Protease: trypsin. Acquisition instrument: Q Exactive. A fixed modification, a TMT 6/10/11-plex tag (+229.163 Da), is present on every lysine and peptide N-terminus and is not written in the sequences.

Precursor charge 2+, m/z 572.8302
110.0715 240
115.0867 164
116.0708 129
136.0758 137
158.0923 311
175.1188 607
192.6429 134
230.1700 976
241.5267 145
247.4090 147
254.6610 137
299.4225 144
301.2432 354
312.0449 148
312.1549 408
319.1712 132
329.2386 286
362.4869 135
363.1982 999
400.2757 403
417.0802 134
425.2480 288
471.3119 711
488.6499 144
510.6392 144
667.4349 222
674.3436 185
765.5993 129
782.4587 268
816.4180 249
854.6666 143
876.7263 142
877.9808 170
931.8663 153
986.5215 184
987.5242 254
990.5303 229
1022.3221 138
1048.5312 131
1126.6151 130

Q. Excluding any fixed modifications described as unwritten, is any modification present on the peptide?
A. None.

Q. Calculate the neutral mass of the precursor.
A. 1143.646 Da, from (m/z − 1.00728) × 2.

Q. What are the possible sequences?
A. VAAPVDTSR (0.99)

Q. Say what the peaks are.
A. {"y1-17": 158.0923, "y1": 175.1188, "whole tag": 230.1700, "a1": 301.2432, "int(PVD)": 312.1549, "b1": 329.2386, "y3": 363.1982, "b2": 400.2757, "b3": 471.3119, "b5": 667.4349, "y6": 674.3436, "b6": 782.4587, "y8": 816.4180}

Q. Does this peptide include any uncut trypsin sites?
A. None.

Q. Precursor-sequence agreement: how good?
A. The error is +0.7 ppm, given a calculated m/z of 572.8298.